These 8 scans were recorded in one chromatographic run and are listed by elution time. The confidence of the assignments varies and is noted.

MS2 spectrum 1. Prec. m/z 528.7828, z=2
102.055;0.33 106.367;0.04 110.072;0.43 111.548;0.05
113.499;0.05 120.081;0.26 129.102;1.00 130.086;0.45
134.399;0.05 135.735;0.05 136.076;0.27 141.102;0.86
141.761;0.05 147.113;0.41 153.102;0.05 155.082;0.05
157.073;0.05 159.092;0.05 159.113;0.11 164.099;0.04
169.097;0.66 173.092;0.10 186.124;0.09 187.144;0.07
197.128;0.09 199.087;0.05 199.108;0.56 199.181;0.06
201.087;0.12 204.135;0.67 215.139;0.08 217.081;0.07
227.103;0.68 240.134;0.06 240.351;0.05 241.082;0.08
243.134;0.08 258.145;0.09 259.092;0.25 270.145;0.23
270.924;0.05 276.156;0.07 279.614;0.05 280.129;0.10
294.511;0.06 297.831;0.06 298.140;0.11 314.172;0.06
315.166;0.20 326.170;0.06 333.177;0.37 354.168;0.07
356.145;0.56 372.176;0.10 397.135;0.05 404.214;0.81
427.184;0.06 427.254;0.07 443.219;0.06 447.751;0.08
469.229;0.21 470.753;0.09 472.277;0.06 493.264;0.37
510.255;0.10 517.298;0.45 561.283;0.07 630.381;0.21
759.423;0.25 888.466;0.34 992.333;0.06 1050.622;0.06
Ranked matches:
1) APEEILAE[+57.0215]K (confidence 0.75)
Measured neutral mass: 1055.551 Da
Peak assignments: 102.055 imm. E, 129.102 y1-H2O, 130.086 y1-NH3, 141.102 a2, 147.113 y1, 169.097 b2, 199.108 internal PE-CO, 215.139 internal EI-CO, 227.103 internal PE, 241.082 internal EE-H2O, 243.134 internal EI, 259.092 internal EE, 270.145 a3, 280.129 b3-H2O, 298.140 b3, 315.166 y2-H2O, 333.177 y2, 354.168 internal EEI-H2O, 356.145 internal PEE, 372.176 internal EEI, 404.214 y3, 427.184 b4, 427.254 internal EILA, 469.229 internal PEEI, 493.264 y8²⁺, 517.298 y4, 630.381 y5, 759.423 y6, 888.466 y7

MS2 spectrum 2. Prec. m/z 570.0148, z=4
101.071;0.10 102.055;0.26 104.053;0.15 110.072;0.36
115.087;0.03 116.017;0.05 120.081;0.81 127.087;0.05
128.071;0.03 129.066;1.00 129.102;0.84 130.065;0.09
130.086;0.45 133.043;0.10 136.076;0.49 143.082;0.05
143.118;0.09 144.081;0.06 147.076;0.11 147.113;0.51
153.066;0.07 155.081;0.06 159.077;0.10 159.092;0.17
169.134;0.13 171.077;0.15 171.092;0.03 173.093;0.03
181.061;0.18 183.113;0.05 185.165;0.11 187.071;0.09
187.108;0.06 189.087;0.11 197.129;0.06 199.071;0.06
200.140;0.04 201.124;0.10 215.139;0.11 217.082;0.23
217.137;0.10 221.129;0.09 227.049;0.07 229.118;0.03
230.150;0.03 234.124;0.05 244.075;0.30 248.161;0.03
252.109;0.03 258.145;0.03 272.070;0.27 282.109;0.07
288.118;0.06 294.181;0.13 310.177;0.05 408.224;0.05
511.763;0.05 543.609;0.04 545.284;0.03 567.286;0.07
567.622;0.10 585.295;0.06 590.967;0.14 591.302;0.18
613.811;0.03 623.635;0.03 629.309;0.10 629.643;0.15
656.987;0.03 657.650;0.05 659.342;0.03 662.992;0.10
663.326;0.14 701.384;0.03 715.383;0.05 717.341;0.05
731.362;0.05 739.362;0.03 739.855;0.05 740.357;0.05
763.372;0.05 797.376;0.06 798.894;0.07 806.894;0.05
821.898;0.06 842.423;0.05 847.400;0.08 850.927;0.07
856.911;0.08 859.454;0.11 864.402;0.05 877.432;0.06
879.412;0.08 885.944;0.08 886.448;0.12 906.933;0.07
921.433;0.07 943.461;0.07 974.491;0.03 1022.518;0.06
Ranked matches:
1) EC[+57.0215]TDAAMRAFTYGTRHNFK selected as M+1 (confidence 0.99)
Elemental formula: C97H146N30O30S2; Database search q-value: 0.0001; From protein: Anoctamin-10 (Ano10, Q8BH79); Measured neutral mass: 2276.030 Da (M+1 peak); Stretches of unproven order: E1-C2, M7-T11, G13-T14
Peak assignments: 102.055 a1, 104.053 imm. M, 110.072 imm. H, 120.081 imm. F, 129.102 y1-H2O, 130.086 y1-NH3, 133.043 imm. C(cam), 136.076 imm. Y, 147.113 y1, 272.070 b2-H2O, 288.118 internal TDA, 294.181 y2, 408.224 y3, 511.763 y8²⁺, 543.609 y13³⁺, 545.284 y4, 567.286 y14³⁺, 567.622 y14³⁺+i, 590.967 y15³⁺, 591.302 y15³⁺+i, 629.309 y16³⁺, 629.643 y16³⁺+i, 662.992 y17³⁺, 663.326 y17³⁺+i, 701.384 y5, 842.423 y7-NH3, 859.454 y7, 877.432 y15-NH3²⁺, 885.944 y15²⁺, 886.448 y15²⁺+i, 943.461 y16²⁺, 1022.518 y8

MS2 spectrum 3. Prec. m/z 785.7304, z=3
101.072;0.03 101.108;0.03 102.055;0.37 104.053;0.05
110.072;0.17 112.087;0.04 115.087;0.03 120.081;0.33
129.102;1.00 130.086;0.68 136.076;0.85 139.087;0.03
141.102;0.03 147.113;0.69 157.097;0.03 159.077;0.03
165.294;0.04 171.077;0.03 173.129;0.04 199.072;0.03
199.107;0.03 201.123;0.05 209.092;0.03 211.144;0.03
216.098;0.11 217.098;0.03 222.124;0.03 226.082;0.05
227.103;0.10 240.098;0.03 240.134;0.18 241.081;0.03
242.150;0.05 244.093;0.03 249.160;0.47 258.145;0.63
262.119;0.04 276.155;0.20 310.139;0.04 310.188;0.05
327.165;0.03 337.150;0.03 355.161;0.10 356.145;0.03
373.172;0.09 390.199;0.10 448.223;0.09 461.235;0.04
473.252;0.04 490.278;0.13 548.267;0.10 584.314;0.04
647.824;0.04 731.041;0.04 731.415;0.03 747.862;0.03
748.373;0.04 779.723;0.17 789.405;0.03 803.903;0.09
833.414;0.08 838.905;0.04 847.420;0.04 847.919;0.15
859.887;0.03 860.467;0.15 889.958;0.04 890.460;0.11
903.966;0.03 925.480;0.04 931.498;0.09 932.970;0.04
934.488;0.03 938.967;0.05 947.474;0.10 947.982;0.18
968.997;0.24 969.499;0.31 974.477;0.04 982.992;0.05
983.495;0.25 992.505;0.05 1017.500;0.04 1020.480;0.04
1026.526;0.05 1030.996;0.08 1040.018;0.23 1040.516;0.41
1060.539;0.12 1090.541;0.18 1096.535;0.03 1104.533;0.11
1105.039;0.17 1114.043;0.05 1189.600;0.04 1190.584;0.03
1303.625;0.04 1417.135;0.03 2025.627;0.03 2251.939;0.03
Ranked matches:
1) YLGRIQEAEENFRSISANEK selected as M+1 (confidence 0.99)
Elemental formula: C101H160N30O35; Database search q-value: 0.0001; From protein: Tetratricopeptide repeat protein 39A (Ttc39a, A2ACP1); Measured neutral mass: 2354.169 Da (M+1 peak); Stretches of unproven order: L2-R4, I5-Q6, F12-R13
Peak assignments: 101.072 imm. Q, 101.108 imm. K, 102.055 imm. E, 112.087 imm. R-NH3, 120.081 imm. F, 129.102 y1-H2O, 130.086 y1-NH3, 136.076 imm. Y, 147.113 y1, 159.077 internal SA, 173.129 internal SI-CO, 201.123 internal SI, 216.098 internal EN-CO, 226.082 internal EN-H2O, 242.150 internal IQ, 244.093 internal EN, 249.160 a2, 258.145 y2-H2O, 262.119 internal NF, 276.155 y2, 373.172 y3-NH3, 390.199 y3, 461.235 y4, 473.252 b4-NH3, 490.278 b4, 548.267 y5, 647.824 y11²⁺, 731.041 y19³⁺, 731.415 b6, 747.862 y13²⁺, 779.723 precursor-NH3³⁺, 803.903 b13²⁺, 838.905 b14-NH3²⁺, 847.420 b14²⁺, 847.919 b14²⁺+i, 860.467 b7, 903.966 b15²⁺, 931.498 b8, 938.967 b16-NH3²⁺, 947.474 b16²⁺, 947.982 b16²⁺+i, 974.477 b17-NH3²⁺, 982.992 b17²⁺, 983.495 b17²⁺+i, 1040.018 b18²⁺, 1040.516 b18²⁺+i, 1060.539 b9, 1104.533 b19²⁺, 1105.039 b19²⁺+i, 1189.600 b10, 1303.625 b11

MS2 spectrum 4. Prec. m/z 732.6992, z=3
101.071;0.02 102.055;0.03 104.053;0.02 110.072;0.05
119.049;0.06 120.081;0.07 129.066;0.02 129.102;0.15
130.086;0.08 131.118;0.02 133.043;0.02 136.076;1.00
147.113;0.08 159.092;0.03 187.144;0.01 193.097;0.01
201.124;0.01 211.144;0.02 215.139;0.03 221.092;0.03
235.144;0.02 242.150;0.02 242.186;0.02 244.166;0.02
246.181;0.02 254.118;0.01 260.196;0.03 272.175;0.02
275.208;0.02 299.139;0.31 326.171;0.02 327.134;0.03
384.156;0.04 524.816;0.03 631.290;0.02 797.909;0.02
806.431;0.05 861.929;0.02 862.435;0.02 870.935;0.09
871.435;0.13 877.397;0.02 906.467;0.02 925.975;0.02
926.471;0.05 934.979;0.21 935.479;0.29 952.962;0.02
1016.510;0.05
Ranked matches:
1) YYGAEGYEVDRYREAILK selected as M+1 (confidence 0.99)
Elemental formula: C100H147N25O31; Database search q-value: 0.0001; From protein: ATP-binding cassette sub-family B member 6 (Abcb6, Q9DC29); Measured neutral mass: 2195.076 Da (M+1 peak); Stretches of unproven order: A4-E5, G6-D10, R11-A15
Peak assignments: 101.071 internal GA-CO, 102.055 imm. E, 129.066 internal GA, 129.102 y1-H2O, 130.086 y1-NH3, 136.076 imm. Y, 147.113 y1, 187.144 y3²⁺, 193.097 internal YG-CO, 221.092 internal YG, 242.186 y2-H2O, 260.196 y2, 299.139 a2, 327.134 b2, 384.156 b3, 524.816 y8²⁺, 797.909 y13-NH3²⁺, 806.431 y13²⁺, 862.435 y14-NH3²⁺, 906.467 y15²⁺, 925.975 y16-H2O²⁺, 926.471 y16-NH3²⁺, 934.979 y16²⁺, 935.479 y16²⁺+i, 1016.510 y17²⁺

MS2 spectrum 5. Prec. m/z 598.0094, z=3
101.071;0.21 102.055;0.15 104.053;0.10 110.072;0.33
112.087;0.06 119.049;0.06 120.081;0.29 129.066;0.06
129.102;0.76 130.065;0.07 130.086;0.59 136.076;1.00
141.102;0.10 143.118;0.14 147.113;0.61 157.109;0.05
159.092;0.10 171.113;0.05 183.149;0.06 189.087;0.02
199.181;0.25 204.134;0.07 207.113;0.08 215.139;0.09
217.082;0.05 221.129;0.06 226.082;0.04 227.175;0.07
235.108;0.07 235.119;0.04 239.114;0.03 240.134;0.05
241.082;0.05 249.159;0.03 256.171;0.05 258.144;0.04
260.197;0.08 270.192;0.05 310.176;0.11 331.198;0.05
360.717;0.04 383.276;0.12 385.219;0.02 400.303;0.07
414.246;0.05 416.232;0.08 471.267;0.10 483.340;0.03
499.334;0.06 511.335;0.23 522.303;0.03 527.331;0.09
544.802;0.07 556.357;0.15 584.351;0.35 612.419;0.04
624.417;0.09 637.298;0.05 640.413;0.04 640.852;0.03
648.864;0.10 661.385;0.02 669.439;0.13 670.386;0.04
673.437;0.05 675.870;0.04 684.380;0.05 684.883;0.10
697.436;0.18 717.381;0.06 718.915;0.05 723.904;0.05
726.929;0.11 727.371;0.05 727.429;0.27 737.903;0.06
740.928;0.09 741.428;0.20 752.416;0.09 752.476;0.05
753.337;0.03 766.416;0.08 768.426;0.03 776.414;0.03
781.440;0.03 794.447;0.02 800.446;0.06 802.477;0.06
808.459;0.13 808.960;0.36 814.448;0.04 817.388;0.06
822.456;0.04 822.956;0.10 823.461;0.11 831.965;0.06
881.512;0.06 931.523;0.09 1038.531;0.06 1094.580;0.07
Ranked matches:
1) RLLQLQEQMRALYK selected as M+2 (confidence 0.99)
Elemental formula: C79H136N24O21S; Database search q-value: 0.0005; From protein: Desmoplakin (Dsp, E9Q557); Measured neutral mass: 1791.006 Da (M+2 peak); Stretches of unproven order: R1-L2, M9-R10
Peak assignments: 101.071 imm. Q, 102.055 imm. E, 104.053 imm. M, 112.087 imm. R-NH3, 129.102 y1-H2O, 130.086 y1-NH3, 136.076 imm. Y, 147.113 y1, 256.171 b4²⁺, 270.192 b2, 310.176 y2, 383.276 b3, 483.340 a4, 511.335 b4, 624.417 b5, 648.864 b10²⁺, 675.870 b11-NH3²⁺, 684.380 b11²⁺, 684.883 b11²⁺+i, 740.928 b12²⁺, 741.428 b12²⁺+i, 752.476 b6, 781.440 y6, 808.459 y13-H2O²⁺, 808.960 y13-H2O²⁺+i, 822.456 b13²⁺, 822.956 b13²⁺+i, 823.461 b13²⁺+2i, 881.512 b7, 1038.531 y8

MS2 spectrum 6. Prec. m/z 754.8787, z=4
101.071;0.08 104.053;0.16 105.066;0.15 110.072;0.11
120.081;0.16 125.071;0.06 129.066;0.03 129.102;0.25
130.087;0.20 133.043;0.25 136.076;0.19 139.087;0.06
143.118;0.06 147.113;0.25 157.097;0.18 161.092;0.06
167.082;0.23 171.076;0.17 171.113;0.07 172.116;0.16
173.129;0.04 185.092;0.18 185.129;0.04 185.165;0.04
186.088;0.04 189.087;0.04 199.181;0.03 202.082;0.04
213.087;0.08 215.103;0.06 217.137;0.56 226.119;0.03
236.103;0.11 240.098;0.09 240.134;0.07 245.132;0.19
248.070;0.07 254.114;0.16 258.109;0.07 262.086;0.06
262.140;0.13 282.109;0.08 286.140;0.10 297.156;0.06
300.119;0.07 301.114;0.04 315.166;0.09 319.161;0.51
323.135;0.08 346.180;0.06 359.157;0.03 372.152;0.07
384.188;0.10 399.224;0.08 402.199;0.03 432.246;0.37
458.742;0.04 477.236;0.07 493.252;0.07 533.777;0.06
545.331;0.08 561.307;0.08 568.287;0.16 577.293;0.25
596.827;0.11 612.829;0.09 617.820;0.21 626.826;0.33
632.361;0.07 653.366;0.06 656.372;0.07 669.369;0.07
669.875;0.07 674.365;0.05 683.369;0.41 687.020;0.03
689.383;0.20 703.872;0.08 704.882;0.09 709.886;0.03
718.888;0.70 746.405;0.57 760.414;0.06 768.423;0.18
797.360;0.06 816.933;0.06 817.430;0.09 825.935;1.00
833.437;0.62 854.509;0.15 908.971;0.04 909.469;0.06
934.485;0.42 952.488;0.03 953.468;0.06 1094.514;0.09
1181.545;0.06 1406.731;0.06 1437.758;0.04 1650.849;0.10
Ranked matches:
1) MLTEQGHRLSVLAVDPSSC[+57.0215]TSGGSLLGDK selected as M+1 (confidence 0.99)
Elemental formula: C125H211N37O45S2; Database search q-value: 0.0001; From protein: Methylmalonic aciduria type A homolog, mitochondrial (Mmaa, Q8C7H1); Measured neutral mass: 3015.486 Da (M+1 peak); Stretches of unproven order: M1-L2, E4-H7, P16-S17
Peak assignments: 101.071 imm. Q, 104.053 imm. M, 110.072 imm. H, 129.102 y1-H2O, 130.087 y1-NH3, 133.043 imm. C(cam), 143.118 internal AV-CO, 147.113 y1, 157.097 internal PS-CO, 161.092 internal TS-CO, 167.082 internal PS-H2O, 171.076 internal TS-H2O, 171.113 internal AV, 185.092 internal PS, 185.129 internal LA, 186.088 internal QG, 189.087 internal TS, 202.082 internal SGG, 213.087 internal DP, 215.103 internal VD, 217.137 a2, 240.098 internal EQ-H2O, 245.132 b2, 248.070 internal SC[+57.0215], 258.109 internal EQ, 262.086 internal C[+57.0215]T, 262.140 y2, 282.109 internal DPS-H2O, 286.140 internal AVD, 300.119 internal DPS, 315.166 internal GGSL, 319.161 y3, 346.180 b3, 359.157 internal TEQ, 399.224 internal LAVD, 432.246 y4, 458.742 y10-H2O²⁺, 477.236 b8²⁺, 533.777 b9²⁺, 545.331 y5, 568.287 b10-H2O²⁺, 577.293 b10²⁺, 617.820 b11-H2O²⁺, 626.826 b11²⁺, 632.361 y6, 674.365 b12-H2O²⁺, 683.369 b12²⁺, 689.383 y7, 709.886 b13-H2O²⁺, 718.888 b13²⁺, 746.405 y8, 768.423 b14²⁺, 797.360 b7, 816.933 b15-H2O²⁺, 817.430 b15-NH3²⁺, 825.935 b15²⁺, 833.437 y9, 908.971 b17-H2O²⁺, 909.469 b17-NH3²⁺, 934.485 y10, 952.488 b18-H2O²⁺, 953.468 b8, 1094.514 y11, 1181.545 y12

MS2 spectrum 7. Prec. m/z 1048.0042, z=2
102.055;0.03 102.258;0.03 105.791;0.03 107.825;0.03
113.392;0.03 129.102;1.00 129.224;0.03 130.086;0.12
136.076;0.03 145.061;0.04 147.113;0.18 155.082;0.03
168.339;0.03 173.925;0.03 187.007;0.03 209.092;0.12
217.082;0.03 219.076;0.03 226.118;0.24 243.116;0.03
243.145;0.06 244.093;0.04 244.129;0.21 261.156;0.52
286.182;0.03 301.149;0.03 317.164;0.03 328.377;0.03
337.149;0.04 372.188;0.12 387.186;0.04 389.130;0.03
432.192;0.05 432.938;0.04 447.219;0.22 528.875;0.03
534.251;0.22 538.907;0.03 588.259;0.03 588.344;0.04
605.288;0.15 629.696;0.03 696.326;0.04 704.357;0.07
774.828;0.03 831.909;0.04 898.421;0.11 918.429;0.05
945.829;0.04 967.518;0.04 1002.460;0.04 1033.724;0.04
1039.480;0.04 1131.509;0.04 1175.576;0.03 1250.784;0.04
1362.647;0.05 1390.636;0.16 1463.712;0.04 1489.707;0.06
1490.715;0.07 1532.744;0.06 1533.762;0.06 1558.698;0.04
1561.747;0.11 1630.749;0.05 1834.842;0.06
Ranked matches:
1) MKGDYFRYLSEVASGENK selected as M+1 (confidence 0.99)
Elemental formula: C92H140N24O30S; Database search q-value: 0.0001; From protein: 14-3-3 protein beta/alpha (Ywhab, Q9CQV8); Measured neutral mass: 2093.994 Da (M+1 peak); Stretches of unproven order: M1-G3, Y5-R7, Y8-E11, G15-E16
Peak assignments: 102.055 imm. E, 129.102 y1-H2O, 130.086 y1-NH3, 136.076 imm. Y, 145.061 internal SG, 147.113 y1, 217.082 internal SE, 243.116 b2-NH3, 243.145 y2-H2O, 244.093 internal EN, 244.129 y2-NH3, 261.156 y2, 301.149 internal KGD, 317.164 b3, 372.188 y3-H2O, 387.186 internal SEVA, 432.192 b4, 447.219 y4, 534.251 y5, 588.259 y6-NH3, 605.288 y6, 704.357 y7, 831.909 y14²⁺, 898.421 b7, 1362.647 a11, 1390.636 b11, 1489.707 b12, 1490.715 b12+i, 1630.749 b14-NH3

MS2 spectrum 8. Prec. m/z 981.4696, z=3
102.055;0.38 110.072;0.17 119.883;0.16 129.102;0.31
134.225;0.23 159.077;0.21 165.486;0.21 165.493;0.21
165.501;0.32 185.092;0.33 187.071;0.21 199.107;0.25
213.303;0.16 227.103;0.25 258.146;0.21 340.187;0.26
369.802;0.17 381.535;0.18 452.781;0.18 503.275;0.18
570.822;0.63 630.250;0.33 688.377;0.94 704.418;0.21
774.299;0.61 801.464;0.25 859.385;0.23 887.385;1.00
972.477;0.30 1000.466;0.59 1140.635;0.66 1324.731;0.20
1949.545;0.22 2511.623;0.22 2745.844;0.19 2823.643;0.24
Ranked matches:
1) C[+39.9949]RC[+57.0215]AVGSILSEGEESPSPELIHLYQK (confidence 0.35)
Measured neutral mass: 2941.387 Da
Peak assignments: 102.055 imm. E, 110.072 imm. H, 129.102 y1-H2O, 159.077 internal EG-CO, 185.092 internal SP, 187.071 internal EG, 199.107 internal PE-CO, 227.103 internal PE, 258.146 y2-NH3, 340.187 internal PEL, 570.822 y9²⁺, 630.250 b5, 688.377 y5, 774.299 b7, 801.464 y6, 859.385 a8, 887.385 b8, 972.477 a9, 1000.466 b9, 1140.635 y9, 1324.731 y11

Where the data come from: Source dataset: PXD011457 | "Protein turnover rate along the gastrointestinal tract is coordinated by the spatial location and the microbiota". Sampled organism(s): Mus musculus. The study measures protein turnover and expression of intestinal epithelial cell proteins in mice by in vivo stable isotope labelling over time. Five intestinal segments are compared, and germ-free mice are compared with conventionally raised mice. Recorded for this sample: fraction: SAX fraction pH 3. Peptides were produced with trypsin as the protease. Fragmentation method: HCD.